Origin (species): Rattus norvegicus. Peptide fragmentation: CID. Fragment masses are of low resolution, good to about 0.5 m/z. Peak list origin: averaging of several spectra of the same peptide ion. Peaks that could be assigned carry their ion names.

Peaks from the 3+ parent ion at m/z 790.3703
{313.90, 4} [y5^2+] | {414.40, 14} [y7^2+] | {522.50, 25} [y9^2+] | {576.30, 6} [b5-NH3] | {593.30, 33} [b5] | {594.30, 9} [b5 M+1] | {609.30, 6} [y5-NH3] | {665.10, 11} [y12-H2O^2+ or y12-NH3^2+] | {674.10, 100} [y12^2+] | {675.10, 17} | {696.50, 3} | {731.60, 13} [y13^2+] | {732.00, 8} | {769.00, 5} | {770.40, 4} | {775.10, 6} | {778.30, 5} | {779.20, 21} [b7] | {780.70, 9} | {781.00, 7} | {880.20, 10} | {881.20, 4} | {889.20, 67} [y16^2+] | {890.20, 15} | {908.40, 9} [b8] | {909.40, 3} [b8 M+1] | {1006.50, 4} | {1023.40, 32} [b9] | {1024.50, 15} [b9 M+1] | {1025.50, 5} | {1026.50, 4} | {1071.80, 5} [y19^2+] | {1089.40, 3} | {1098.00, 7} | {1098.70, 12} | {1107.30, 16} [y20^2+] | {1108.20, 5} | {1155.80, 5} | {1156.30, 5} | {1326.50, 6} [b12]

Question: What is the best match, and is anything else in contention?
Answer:
- RASYDSVEDSSESENSPVVRR, probability 0.99

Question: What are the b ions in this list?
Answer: b5, b7, b8, b9 and b12.

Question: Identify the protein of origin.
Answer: Protein piccolo (Pclo, Q9JKS6), residues 1454 to 1474.